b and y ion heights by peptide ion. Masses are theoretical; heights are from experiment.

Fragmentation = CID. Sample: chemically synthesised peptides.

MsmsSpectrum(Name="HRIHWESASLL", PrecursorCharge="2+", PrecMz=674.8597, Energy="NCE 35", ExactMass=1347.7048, mz_array=[245.186, 294.167, 332.218, 365.698, 407.251, 430.220, 471.738, 473.736, 490.287, 509.254, 528.280, 544.310, 552.770, 606.330, 609.312, 619.330, 730.390, 805.409, 859.432, 942.468, 946.464, 1017.501, 1055.552, 1104.533], intensity_array=[349, 465, 233, 116, 349, 1163, 698, 698, 349, 2559, 233, 5347, 5933, 116, 10000, 814, 1744, 814, 1511, 349, 349, 698, 465, 233], ion=["y2", "b2", "y3", "b5++", "b3", "b6++", "y8++", "b7++", "y5", "b8++", "y9++", "b4", "b9++", "y10++", "b10++", "y6", "b5", "y7", "b6", "y8", "b7", "b8", "y9", "b9"])

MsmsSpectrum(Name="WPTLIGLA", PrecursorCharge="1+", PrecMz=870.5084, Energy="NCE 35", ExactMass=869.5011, mz_array=[284.139, 385.187, 486.329, 498.271, 611.355, 668.377, 684.429, 781.461], intensity_array=[400, 1899, 400, 2000, 10000, 3799, 1700, 9902], ion=["b2", "b3", "y5", "b4", "b5", "b6", "y7", "b7"])

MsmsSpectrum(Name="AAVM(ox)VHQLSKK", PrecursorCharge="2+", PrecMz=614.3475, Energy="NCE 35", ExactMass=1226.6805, mz_array=[242.150, 275.208, 362.240, 370.724, 389.185, 420.259, 433.731, 475.324, 477.247, 488.254, 493.776, 541.295, 543.310, 578.829, 603.382, 625.313, 740.441, 753.371, 839.510, 866.455, 953.487, 986.545, 1081.582, 1085.614], intensity_array=[1094, 938, 2500, 156, 1719, 1094, 469, 2188, 625, 1719, 5156, 2344, 10000, 4062, 3125, 2031, 6406, 2969, 4062, 5781, 4844, 2188, 5625, 312], ion=["b3", "y2", "y3", "y6++", "b4", "y7++", "b8++", "y4", "b9++", "b5", "y8++", "b10++", "y9++", "y10++", "y5", "b6", "y6", "b7", "y7", "b8", "b9", "y8", "b10", "y9"])

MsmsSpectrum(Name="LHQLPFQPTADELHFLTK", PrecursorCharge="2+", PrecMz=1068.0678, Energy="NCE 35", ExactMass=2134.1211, mz_array=[361.245, 379.209, 492.293, 508.313, 589.346, 645.372, 736.414, 758.456, 814.415, 822.425, 864.473, 878.967, 887.499, 942.996, 944.491, 995.015, 1002.525, 1011.526, 1133.610, 1248.637, 1271.663, 1377.680, 1399.722, 1490.764, 1546.790, 1627.823, 1643.843, 1756.927, 1774.891, 1884.985], intensity_array=[200, 1400, 1400, 300, 100, 300, 200, 200, 100, 600, 2300, 400, 1400, 600, 1300, 900, 600, 600, 200, 900, 4800, 300, 400, 900, 400, 500, 10000, 1700, 600, 200], ion=["y3", "b3", "b4", "y4", "b5", "y5", "b6", "y6", "b14++", "y14++", "b7", "y15++", "y7", "y16++", "b16++", "b17++", "y8", "y17++", "b10", "b11", "y11", "b12", "y12", "b13", "y13", "b14", "y14", "y15", "b15", "y16"])

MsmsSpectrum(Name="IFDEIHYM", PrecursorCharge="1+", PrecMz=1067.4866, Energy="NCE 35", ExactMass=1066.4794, mz_array=[313.122, 376.187, 450.181, 505.229, 563.265, 618.313, 692.307, 755.372, 807.334, 918.436, 954.403], intensity_array=[200, 100, 2100, 300, 400, 400, 400, 5000, 400, 10000, 100], ion=["y2", "b3", "y3", "b4", "y4", "b5", "y5", "b6", "y6", "b7", "y7"])

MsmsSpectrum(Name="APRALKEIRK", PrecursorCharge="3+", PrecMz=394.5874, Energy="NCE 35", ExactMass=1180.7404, mz_array=[147.113, 208.653, 255.163, 273.174, 303.214, 319.211, 325.198, 337.221, 383.732, 416.298, 440.274, 507.333, 509.319, 518.325, 545.341, 555.859, 637.414, 673.436, 766.457], intensity_array=[278, 555, 555, 2500, 1945, 4443, 1945, 1666, 7222, 5835, 278, 833, 9443, 3333, 10000, 4443, 3333, 833, 555], ion=["y1", "y3++", "b5++", "y4++", "y2", "b6++", "b3", "y5++", "b7++", "y3", "b8++", "y8++", "b5", "b9++", "y4", "y9++", "b6", "y5", "b7"])

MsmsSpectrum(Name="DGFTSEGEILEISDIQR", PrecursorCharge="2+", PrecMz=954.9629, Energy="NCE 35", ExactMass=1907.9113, mz_array=[303.178, 416.262, 421.172, 508.204, 531.289, 618.321, 637.246, 694.268, 731.405, 795.404, 823.310, 860.447, 868.939, 897.449, 936.395, 973.531, 1049.479, 1086.615, 1178.521, 1215.658, 1272.679, 1291.605, 1378.637, 1401.722, 1488.754, 1493.664, 1589.802, 1606.748, 1734.807], intensity_array=[500, 1700, 300, 100, 3999, 10000, 500, 200, 6699, 600, 1500, 8101, 200, 200, 3799, 8398, 3201, 3701, 3799, 900, 3701, 4900, 2700, 1000, 1200, 600, 400, 900, 500], ion=["y2", "y3", "b4", "b5", "y4", "y5", "b6", "b7", "y6", "y14++", "b8", "y7", "y15++", "y16++", "b9", "y8", "b10", "y9", "b11", "y10", "y11", "b12", "b13", "y12", "y13", "b14", "y14", "b15", "b16"])

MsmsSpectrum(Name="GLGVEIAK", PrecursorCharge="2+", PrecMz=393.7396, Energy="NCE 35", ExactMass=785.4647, mz_array=[147.113, 171.113, 228.134, 327.203, 365.229, 460.277, 559.345, 616.366, 640.366], intensity_array=[100, 2300, 200, 400, 100, 900, 400, 10000, 300], ion=["y1", "b2", "b3", "b4", "y7++", "y4", "y5", "y6", "b7"])

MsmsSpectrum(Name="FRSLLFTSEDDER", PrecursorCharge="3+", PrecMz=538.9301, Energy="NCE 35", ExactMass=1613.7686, mz_array=[175.119, 304.177, 309.192, 332.133, 375.649, 382.726, 419.188, 426.173, 433.250, 476.766, 499.707, 504.293, 534.215, 556.249, 598.801, 617.377, 656.314, 663.258, 720.836, 750.290, 764.445, 851.338, 865.493, 952.525], intensity_array=[938, 10000, 312, 625, 4688, 2500, 4062, 7812, 6875, 5312, 4375, 938, 3750, 625, 2188, 3438, 1562, 5625, 938, 7500, 5000, 2500, 2812, 312], ion=["y1", "b2", "b5++", "y5++", "y6++", "b6++", "y3", "y7++", "b7++", "b8++", "y8++", "b4", "y4", "y9++", "b10++", "b5", "b11++", "y5", "b12++", "y6", "b6", "y7", "b7", "b8"])